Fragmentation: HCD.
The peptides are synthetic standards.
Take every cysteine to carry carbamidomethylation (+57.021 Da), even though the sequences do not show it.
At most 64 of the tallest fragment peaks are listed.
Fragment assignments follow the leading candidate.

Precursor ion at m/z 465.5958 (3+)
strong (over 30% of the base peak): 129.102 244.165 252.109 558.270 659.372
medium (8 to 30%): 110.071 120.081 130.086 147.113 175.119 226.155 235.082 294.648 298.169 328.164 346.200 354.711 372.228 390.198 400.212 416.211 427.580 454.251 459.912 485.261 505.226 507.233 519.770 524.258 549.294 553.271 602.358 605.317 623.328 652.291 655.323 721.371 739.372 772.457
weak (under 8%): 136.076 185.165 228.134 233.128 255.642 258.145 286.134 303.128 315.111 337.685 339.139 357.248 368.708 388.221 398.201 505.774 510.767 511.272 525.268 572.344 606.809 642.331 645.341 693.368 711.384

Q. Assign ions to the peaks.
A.
ion	m/z
y(1) +K	147.113
y(2) +P	244.165
y(3) +L	357.248
y(7)	659.372
y(8) +L	772.457
y(12)^2	572.344
y(13)^3 +H	427.580
b(2) +NH	252.109
b(3) +S	339.139
b(5) +GK	524.258
b(6) +V	623.328
b(7)^2 +L	368.708
b(11)^2	519.770
y(1)-18	129.102
y(1)-17	130.086
y(2)-18	226.155
b(2)-17	235.082
b(5)-17	507.233
b(6)-18	605.317
b(11)-18^2	510.767
int(LGS)	258.145
int(GSSA)	303.128
immonium H	110.071
b(11)-18^2 M+1	511.272

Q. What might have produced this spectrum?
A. {"NHSGKVLGSSALPK": "very strong, 99%"}